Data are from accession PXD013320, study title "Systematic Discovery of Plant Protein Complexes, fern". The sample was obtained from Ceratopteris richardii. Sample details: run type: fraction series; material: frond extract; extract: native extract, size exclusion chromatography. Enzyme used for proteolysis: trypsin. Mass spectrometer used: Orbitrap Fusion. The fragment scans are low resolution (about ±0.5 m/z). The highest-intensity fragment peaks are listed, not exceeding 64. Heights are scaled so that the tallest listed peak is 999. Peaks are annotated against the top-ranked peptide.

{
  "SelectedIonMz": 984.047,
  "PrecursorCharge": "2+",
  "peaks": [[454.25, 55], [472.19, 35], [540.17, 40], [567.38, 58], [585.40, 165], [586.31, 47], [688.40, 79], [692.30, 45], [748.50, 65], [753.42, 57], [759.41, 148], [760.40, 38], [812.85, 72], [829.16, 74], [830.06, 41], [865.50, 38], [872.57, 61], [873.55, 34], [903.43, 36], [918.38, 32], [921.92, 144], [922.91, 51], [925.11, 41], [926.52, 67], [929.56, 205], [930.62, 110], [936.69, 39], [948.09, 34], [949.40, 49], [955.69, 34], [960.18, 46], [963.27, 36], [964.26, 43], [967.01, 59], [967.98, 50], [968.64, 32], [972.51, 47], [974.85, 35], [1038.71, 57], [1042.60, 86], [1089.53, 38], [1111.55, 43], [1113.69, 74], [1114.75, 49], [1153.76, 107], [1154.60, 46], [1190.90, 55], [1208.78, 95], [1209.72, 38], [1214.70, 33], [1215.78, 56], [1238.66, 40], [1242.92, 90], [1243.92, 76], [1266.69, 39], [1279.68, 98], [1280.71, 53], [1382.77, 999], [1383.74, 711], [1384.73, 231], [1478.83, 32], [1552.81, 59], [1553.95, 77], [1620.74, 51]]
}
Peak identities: 454.25 [b_5-18]; 472.19 [b_5]; 567.38 [b_6-18]; 585.40 [b_6]; 586.31 [b_6 iso1]; 688.40 [y_7]; 748.50 [y_16^2]; 753.42 [b_8]; 759.41 [y_8]; 760.40 [y_8 iso1]; 872.57 [y_9]; 873.55 [y_9 iso1]; 926.52 [y_20^2]; 929.56 [y_10]; 930.62 [y_10 iso1]; 1042.60 [y_11]; 1113.69 [y_12]; 1114.75 [y_12 iso1]; 1208.78 [b_13]; 1209.72 [b_13 iso1]; 1214.70 [y_13]; 1279.68 [b_14]; 1280.71 [b_14 iso1]; 1382.77 [y_15]; 1383.74 [y_15 iso1]; 1620.74 [b_18]
Call: DDIAGLPATALGLAAQAALSK (firm)
Theoretical neutral mass: 1966.0735 Da
Explained intensity: 62%
Bond coverage: 11 of 20
Precursor neutral mass: 1966.079 Da
Residues the ladder does not order: D2-G5, P7-A8, A15-A18, L19-K21